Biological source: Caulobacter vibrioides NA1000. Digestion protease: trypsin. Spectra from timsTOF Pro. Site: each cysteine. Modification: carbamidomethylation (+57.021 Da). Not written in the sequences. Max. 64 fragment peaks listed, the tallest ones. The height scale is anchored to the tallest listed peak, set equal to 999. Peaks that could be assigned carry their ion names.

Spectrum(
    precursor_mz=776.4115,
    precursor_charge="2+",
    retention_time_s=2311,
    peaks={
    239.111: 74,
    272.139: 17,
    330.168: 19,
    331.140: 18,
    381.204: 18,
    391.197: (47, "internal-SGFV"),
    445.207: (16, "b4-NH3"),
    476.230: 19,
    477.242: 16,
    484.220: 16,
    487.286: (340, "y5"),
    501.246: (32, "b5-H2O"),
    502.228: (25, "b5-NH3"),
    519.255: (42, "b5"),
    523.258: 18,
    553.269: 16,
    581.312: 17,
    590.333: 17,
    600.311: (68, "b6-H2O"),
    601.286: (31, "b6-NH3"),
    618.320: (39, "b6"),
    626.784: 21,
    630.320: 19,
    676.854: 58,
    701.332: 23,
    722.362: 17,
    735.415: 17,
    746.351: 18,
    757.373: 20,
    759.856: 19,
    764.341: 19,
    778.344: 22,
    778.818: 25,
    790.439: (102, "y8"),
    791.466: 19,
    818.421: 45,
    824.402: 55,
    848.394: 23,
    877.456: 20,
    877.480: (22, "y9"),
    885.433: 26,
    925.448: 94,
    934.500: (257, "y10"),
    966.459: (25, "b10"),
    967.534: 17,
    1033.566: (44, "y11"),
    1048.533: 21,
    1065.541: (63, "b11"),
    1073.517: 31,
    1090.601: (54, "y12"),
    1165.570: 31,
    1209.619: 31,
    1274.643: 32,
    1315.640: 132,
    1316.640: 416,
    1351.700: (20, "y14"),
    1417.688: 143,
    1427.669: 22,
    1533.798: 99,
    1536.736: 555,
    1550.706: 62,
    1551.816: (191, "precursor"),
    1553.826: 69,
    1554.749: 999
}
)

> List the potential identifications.
- VTFNGVGSGFVPGSVK (confidence 99%)

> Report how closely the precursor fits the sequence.
The expected m/z is 776.4119, making the error -0.5 ppm.

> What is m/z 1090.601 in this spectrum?
Peak at m/z 1090.601, assigned y12: the last 12 residues (GVGSGFVPGSVK), charge 1+.

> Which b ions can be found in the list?
b5, b6, b10 and b11.